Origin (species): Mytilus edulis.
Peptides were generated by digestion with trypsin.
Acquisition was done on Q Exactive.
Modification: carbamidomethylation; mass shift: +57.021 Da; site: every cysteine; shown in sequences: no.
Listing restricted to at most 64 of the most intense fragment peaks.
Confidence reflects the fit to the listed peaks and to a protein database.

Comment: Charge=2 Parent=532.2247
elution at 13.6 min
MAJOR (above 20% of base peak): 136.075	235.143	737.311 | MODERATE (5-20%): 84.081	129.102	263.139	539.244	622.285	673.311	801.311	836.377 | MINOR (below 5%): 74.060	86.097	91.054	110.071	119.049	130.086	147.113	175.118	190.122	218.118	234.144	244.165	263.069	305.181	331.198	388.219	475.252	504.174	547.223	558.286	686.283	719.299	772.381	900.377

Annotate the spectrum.
y1 147.113, y2 234.144, y3 305.181, y5 539.244, y6 686.283, y7 801.311, y8 900.377, b2 263.139, y1-H2O 129.102, y1-NH3 130.086, y4-CH4SO 388.219, y5-CH4SO 475.252, y6-CH4SO 622.285, y7-CH4SO 737.311, y8-CH4SO 836.377, a2 235.143, int. DM(+15.99) 263.069, immonium K-NH3 84.081, immonium Y 136.075

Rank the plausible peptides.
YVDM(+15.99)SM(+15.99)ASK [0.99]

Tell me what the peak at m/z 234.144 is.
That peak, m/z 234.144, is y2: the last 2 residues (SK), charge 1+.

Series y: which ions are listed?
y1, y2, y3, y5, y6, y7 and y8.